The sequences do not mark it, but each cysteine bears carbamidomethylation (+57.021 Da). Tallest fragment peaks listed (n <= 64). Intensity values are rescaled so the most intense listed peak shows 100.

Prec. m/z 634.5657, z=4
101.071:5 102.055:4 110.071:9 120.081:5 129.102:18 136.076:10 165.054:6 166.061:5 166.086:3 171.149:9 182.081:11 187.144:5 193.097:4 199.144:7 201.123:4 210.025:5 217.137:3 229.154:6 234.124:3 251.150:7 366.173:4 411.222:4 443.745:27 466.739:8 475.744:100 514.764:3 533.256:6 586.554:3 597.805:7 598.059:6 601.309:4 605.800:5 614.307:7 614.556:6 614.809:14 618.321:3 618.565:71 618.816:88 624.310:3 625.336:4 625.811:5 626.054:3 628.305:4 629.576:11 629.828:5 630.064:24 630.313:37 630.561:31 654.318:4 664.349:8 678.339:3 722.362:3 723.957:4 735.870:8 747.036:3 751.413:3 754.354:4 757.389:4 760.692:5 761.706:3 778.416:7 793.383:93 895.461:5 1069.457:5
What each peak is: 411.222 -> y6²⁺, 475.744 -> y7²⁺ +E, 533.256 -> y8²⁺ +D, 654.318 -> y10²⁺ +LE, 754.354 -> y12²⁺ +AE, 760.692 -> y18³⁺, 514.764 -> b8²⁺, 614.809 -> b10²⁺ +AE, 735.870 -> b12²⁺ +LE, 793.383 -> b13²⁺ +D, 624.310 -> b15³⁺ +ER, 443.745 -> y7-CH4SO²⁺, 466.739 -> y7-H2O²⁺, 722.362 -> y12-CH4SO²⁺, 120.081 -> b2-NH3²⁺, 751.413 -> b6-NH3, 605.800 -> b10-H2O²⁺, 618.565 -> prec-CH4SO⁴⁺, 630.064 -> prec-H2O⁴⁺, 630.313 -> prec-NH3⁴⁺, 101.071 -> Imm-Q, 102.055 -> Imm-E, 618.816 -> prec-CH4SO⁴⁺ 13C, 630.561 -> prec-NH3⁴⁺ 13C
Candidate: VRQVREMEAELEDERKQRSM[Oxidation]
Est. probability: 90%
PTMs: oxidation on M20 | Elemental formula: C101H175N35O37S2 | Matched intensity: 71% | Backbone bonds with an ion: 7 of 19 | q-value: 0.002 | Protein: Myosin-9 (MYH9, P35579) | Location: 1588-1607 | Termini: one end was not made by the enzyme

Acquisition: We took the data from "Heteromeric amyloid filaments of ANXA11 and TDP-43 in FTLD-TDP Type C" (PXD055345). The sample derives from Homo sapiens. The protease here was chymotrypsin. Data were collected with HCD fragmentation on Q Exactive Plus.